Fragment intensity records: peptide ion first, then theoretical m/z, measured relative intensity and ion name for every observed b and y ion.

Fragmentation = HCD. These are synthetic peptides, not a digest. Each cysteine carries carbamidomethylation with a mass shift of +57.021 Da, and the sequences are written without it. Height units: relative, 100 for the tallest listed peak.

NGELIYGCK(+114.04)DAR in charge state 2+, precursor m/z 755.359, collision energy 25
172.0717=12 b(2)
175.1190=4 y(1)
246.1561=12 y(2)
301.1143=29 b(3)
361.1830=3 y(3)
414.1983=40 b(4)
492.2218=3 y(7)^2
527.2824=13 b(5)
603.3209=3 y(4)
605.3058=7 y(9)^2
669.8271=5 y(10)^2
690.3457=3 b(6)
698.3379=12 y(11)^2
763.3516=6 y(5)
820.3730=50 y(6)
983.4363=100 y(7)
1096.5204=38 y(8)
1209.6045=21 y(9)
1264.5626=5 b(10)

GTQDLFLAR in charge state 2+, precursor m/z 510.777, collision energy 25
159.0764=24 b(2)
175.1190=11 y(1)
246.1561=28 y(2)
287.1350=5 b(3)
310.2000=3 y(5)^2
359.2401=42 y(3)
402.1619=15 b(4)
431.7427=42 y(7)^2
482.2665=7 y(8)^2
506.3085=95 y(4)
515.2460=11 b(5)
619.3926=42 y(5)
662.3144=3 b(6)
734.4196=100 y(6)
775.3985=1 b(7)
846.4356=4 b(8)
862.4781=50 y(7)

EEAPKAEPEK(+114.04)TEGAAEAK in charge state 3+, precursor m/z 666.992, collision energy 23
147.1128=7 y(1)
218.1499=32 y(2)
259.0925=29 b(2)
330.1296=18 b(3)
347.1925=3 y(3)
388.6929=4 y(8)^2
418.2296=5 y(4)
489.2667=6 y(5)
509.7618=46 y(9)^2
546.2882=48 y(6)
612.2988=34 b(10)^2
622.8095=100 y(11)^2
662.8226=17 b(11)^2
675.3308=59 y(7)
687.3308=4 y(12)^2
722.8494=6 y(13)^2
727.3439=18 b(12)^2
755.3570=41 b(7)
755.8546=3 b(13)^2
776.3785=99 y(8)
786.8969=5 y(14)^2
791.3732=5 b(14)^2
826.8917=8 b(15)^2
835.4232=99 y(15)^2
870.9418=80 y(16)^2
891.4130=32 b(16)^2
926.9316=7 b(17)^2
935.4631=6 y(17)^2
981.4524=20 b(9)
1018.5164=11 y(9)
1147.5590=3 y(10)

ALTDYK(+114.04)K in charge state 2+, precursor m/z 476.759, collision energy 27
147.1128=3 y(1)
185.1284=34 b(2)
286.1761=4 b(3)
384.6980=14 y(5)^2
389.2507=7 y(2)
401.2031=1 b(4)
441.2400=6 y(6)^2
552.3140=19 y(3)
667.3409=24 y(4)
768.3887=100 y(5)
881.4727=2 y(6)